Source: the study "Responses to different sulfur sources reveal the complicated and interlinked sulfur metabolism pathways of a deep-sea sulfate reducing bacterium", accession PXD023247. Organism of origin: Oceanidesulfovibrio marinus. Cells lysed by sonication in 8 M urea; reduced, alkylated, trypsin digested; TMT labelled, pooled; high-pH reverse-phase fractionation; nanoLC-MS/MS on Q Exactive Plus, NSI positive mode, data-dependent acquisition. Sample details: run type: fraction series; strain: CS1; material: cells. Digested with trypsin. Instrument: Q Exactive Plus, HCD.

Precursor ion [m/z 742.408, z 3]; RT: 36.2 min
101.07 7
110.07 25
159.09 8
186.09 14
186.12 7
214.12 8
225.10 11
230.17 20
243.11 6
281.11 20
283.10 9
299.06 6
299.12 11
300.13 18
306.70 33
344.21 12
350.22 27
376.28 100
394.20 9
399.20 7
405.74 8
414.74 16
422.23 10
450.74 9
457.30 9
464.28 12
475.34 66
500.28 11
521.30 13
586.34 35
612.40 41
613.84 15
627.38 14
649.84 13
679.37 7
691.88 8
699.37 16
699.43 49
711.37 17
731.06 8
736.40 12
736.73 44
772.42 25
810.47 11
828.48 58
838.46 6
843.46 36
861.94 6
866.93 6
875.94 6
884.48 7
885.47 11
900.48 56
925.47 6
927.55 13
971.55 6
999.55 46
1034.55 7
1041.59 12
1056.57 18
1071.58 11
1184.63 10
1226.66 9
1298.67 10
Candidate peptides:
#1 (tmt)-NLEWAGVGQNVESHVK(tmt) [0.99]
PTMs: a TMT 6/10/11-plex tag on the N-terminus and a TMT 6/10/11-plex tag on K16 | Monoisotopic mass: 2224.2006 Da | Intensity explained: 82% | Precursor neutral mass: 2224.202 Da
Matched peaks:
| m/z | ion |
|---|---|
| 376.28 | y1 |
| 475.34 | y2 |
| 828.48 | y5 |
| 900.48 | b6 |
| 699.43 | y4 |
| 999.55 | b7 |
| 736.73 | prec-NH3+++ |
| 612.40 | y3 |
| 843.46 | b5 |
| 586.34 | b3 |
| 306.70 | y3++ |
| 350.22 | y4++ |
| 110.07 | immonium H |
| 772.42 | b4 |
| 230.17 | tag ion |
| 300.13 | internal-GQN |
| 1056.57 | b8 |
| 414.74 | y5++ |
| 613.84 | y9++ |
| 186.09 | internal-GQ |
| 521.30 | y7++ |
| 927.55 | y6 |
| 464.28 | y6++ |
| 1041.59 | y7 |
| 344.21 | b1 |
| 736.40 | prec-H2O+++ |
| 225.10 | internal-SH |
| 810.47 | y5-H2O |
| 1184.63 | b9 |
| 1298.67 | b10 |
| 1226.66 | y9 |
| 457.30 | b2 |
| 405.74 | y5-H2O++ |
| 691.88 | y11++ |
| 214.12 | internal-NV |
| 159.09 | immonium W |
| 186.12 | internal-NV-CO |
| 399.20 | internal-VGQN |
| 101.07 | immonium Q |
| 875.94 | b14++ |
| 971.55 | a7 |
| 866.93 | b14-H2O++ |
| 925.47 | b15++ |
| 243.11 | internal-QN |